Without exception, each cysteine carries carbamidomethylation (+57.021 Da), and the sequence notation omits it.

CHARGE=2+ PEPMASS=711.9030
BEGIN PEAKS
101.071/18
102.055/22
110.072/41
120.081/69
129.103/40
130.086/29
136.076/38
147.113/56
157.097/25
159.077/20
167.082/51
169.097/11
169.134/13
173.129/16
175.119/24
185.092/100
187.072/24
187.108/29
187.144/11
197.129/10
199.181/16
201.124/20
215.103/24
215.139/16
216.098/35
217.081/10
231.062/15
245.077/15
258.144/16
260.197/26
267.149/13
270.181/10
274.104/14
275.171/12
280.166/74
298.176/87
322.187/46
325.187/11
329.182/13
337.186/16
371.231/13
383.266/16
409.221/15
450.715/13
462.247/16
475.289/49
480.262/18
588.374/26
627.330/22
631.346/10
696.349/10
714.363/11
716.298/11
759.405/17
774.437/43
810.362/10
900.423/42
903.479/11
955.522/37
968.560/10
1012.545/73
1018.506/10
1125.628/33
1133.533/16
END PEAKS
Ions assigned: 147.113 -> y1 | 275.171 -> y2 | 631.346 -> y5 | 759.405 -> y6 | 955.522 -> y8 | 1012.545 -> y9 | 1125.628 -> y10 | 185.092 -> b2 | 298.176 -> b3 | 129.103 -> y1-H2O | 130.086 -> y1-NH3 | 258.144 -> y2-NH3 | 167.082 -> b2-H2O | 280.166 -> b3-H2O | 157.097 -> a2 | 270.181 -> a3 | 169.134 -> PV-CO internal | 173.129 -> SI-CO internal | 197.129 -> PV internal | 201.124 -> SI internal | 325.187 -> PVQ internal | 371.231 -> SILG internal | 101.071 -> imm Q | 102.055 -> imm E
Candidates:
#1 PSILGPVQQEVQK - 0.99
Chemical formula: C63H107N17O20 | Theoretical neutral mass: 1421.7878 Da | Error: +2.5 ppm | Share of listed intensity explained: 48% | Bonds covered: 8 of 12 | Protein match: Alpha-(1,6)-fucosyltransferase (fut-8, G5EFE7) | Taxon: Caenorhabditis elegans | Neutral mass: 1421.791 Da

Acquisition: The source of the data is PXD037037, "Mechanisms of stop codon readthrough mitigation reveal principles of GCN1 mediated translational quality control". The study's record names Caenorhabditis elegans and Homo sapiens. Peptides were generated by digestion with trypsin. Instrument = Q Exactive HF; fragmentation = HCD.